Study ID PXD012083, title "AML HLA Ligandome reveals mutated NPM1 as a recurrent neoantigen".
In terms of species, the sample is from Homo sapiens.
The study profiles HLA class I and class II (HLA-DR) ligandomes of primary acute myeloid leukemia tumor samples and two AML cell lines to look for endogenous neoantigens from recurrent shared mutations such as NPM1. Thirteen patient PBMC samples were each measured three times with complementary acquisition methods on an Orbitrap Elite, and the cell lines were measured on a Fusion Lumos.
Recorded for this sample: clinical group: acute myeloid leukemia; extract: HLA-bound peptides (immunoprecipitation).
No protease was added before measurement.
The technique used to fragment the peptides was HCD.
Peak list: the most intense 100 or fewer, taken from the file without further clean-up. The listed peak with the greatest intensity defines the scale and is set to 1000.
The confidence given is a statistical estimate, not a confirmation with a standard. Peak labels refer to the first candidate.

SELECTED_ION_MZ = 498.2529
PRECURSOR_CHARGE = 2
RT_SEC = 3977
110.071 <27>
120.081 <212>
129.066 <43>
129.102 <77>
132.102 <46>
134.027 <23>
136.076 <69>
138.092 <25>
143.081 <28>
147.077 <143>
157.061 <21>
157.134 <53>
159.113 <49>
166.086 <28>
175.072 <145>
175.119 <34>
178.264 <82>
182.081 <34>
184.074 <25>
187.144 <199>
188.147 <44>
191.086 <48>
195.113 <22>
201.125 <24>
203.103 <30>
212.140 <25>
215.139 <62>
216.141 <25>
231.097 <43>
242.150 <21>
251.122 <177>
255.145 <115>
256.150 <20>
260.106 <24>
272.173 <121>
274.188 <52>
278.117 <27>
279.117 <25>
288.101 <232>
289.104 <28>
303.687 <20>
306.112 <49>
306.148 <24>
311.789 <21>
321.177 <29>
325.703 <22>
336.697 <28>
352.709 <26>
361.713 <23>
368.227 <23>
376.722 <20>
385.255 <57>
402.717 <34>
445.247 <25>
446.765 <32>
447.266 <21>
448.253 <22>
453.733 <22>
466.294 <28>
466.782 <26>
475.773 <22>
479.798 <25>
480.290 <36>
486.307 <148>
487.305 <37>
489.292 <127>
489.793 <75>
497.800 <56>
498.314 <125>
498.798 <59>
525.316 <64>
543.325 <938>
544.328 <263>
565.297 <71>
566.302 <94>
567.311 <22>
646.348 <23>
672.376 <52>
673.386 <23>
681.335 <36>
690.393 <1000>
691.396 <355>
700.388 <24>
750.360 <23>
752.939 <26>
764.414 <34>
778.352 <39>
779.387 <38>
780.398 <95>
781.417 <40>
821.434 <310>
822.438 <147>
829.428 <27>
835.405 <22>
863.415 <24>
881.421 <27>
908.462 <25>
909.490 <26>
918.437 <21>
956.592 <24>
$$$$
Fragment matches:
175.119  y1 +R
272.173  y2 +P
385.255  y3 +L
486.307  y4 +T
543.325  y5 +G
690.393  y6 +F
821.434  y7 +M
908.462  y8 +S
175.072  b2 +SS
306.112  b3 +M
255.145  y2-NH3
368.227  y3-NH3
525.316  y5-H2O
672.376  y6-H2O
336.697  y6-H2O++
157.061  b2-H2O
288.101  b3-H2O
147.077  a2
278.117  a3
187.144  internal TL-CO
215.139  internal TL
251.122  internal MF-CO
279.117  internal MF
120.081  Imm-F
188.147  internal TL-CO isotope
256.150  y2-NH3 isotope
289.104  b3-H2O isotope
544.328  y5 isotope
673.386  y6-H2O isotope
691.396  y6 isotope
822.438  y7 isotope
Sequence: SSMFGTLPR [firm, 99%]
Formula: C43H70N12O13S
Intensity explained: 66%
Protein match: Cytohesin-interacting protein (CYTIP, O60759)